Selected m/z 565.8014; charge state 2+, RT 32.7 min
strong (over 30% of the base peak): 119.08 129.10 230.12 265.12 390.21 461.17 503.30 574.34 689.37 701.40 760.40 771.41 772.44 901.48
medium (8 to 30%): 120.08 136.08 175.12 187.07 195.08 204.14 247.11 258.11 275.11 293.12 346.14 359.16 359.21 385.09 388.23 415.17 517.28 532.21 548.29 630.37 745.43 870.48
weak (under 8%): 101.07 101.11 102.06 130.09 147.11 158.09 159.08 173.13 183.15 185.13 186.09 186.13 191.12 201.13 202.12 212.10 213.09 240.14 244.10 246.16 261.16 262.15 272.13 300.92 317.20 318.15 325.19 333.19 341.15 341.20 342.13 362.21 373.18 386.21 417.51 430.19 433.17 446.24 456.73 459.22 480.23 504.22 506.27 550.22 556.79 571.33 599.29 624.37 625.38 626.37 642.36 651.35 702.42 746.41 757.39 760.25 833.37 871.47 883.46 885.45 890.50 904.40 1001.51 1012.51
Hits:
1. TQEAAIEAAAR (prob. 99%)
Modifications: none
Chemical formula: C46H79N15O18
Calculated mass: 1129.5728 Da
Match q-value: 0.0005
Species: Leuconostoc gelidum
Observed mass: 1129.588 Da
Termini: one end was not made by the enzyme
Residues the ladder does not order: T1-Q2
Identified fragments: 101.07 -> imm Q | 102.06 -> imm E | 158.09 -> y1-NH3 | 175.12 -> y1 | 202.12 -> a2 | 212.10 -> b2-H2O | 213.09 -> b2-NH3 | 230.12 -> b2 | 246.16 -> y2 | 272.13 -> int(EAA) | 317.20 -> y3 | 341.15 -> b3-H2O | 342.13 -> b3-NH3 | 359.16 -> b3 | 388.23 -> y4 | 430.19 -> b4 | 506.27 -> y10-H2O++ | 517.28 -> y5 | 556.79 -> parent-H2O++ | 630.37 -> y6 | 701.40 -> y7 | 772.44 -> y8 | 885.45 -> b9 | 901.48 -> y9 | 1012.51 -> y10-NH3

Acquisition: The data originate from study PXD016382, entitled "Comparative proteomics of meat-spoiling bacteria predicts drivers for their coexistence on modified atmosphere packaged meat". Conditions of this sample: material: bacterial cells; medium: meat simulation medium; time: exponential growth phase. Proteolytic enzyme: trypsin. Setup: Q Exactive HF-X, HCD.